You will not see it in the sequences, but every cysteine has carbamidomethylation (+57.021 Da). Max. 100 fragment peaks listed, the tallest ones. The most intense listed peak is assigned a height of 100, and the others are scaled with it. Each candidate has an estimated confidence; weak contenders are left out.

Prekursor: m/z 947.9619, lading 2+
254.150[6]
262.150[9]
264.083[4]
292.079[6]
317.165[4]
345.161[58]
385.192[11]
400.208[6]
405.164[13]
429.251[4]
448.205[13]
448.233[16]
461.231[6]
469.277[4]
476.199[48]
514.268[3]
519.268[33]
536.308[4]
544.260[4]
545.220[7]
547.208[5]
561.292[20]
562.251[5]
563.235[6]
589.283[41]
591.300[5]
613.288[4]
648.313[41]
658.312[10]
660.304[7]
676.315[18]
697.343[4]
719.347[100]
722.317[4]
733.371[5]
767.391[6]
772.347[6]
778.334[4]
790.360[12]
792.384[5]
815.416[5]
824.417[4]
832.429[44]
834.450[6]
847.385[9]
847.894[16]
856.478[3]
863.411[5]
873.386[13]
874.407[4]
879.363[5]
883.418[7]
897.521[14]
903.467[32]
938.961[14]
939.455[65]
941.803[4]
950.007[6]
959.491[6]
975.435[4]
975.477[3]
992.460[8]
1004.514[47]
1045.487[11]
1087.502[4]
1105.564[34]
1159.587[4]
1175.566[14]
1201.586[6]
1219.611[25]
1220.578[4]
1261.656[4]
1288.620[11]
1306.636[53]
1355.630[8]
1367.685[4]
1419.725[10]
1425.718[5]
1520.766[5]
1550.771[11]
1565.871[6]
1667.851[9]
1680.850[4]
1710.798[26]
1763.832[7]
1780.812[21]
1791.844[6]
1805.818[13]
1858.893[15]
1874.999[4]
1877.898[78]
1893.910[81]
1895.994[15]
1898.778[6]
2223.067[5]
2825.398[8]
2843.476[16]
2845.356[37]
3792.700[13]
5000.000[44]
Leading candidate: ALCMLSNTTAIAEAWSR 0.99
Modifications: only the fixed ones; Elemental formula: C80H131N23O26S2; Calculated monoisotopic mass: 1893.9077 Da; Error: +0.8 ppm; Bond coverage: 14 of 16; Neutral mass: 1893.909 Da
Fragment annotation: 719.35 -> y6, 939.46 -> precursor-NH3 2+, 345.16 -> b3, 1306.64 -> y12, 476.20 -> b4, 1004.51 -> y9, 832.43 -> y7, 648.31 -> y5, 589.28 -> b5, 1105.56 -> y10, 519.27 -> y4, 903.47 -> y8, 1710.80 -> y15, 1219.61 -> y11, 561.29 -> a5, 676.32 -> b6, 448.23 -> y3, 847.89 -> y15-NH3 2+ 13C, 938.96 -> precursor-H2O 2+, 448.21 -> a4, 873.39 -> b8-H2O, 405.16 -> int. LCM, 790.36 -> b7, 1045.49 -> b10-H2O, 1288.62 -> y12-H2O, 1550.77 -> y14, 658.31 -> b6-H2O, 1419.73 -> y13, 847.39 -> y15-NH3 2+, 262.15 -> y2, 992.46 -> b9, 772.35 -> b7-H2O, 292.08 -> int. CM, 1201.59 -> y11-H2O, 815.42 -> y7-NH3, 264.08 -> int. CM-CO, 975.44 -> b9-NH3, 317.17 -> a3

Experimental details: Sample origin: Adineta vaga. Digestion: trypsin. Which instrument? timsTOF Pro.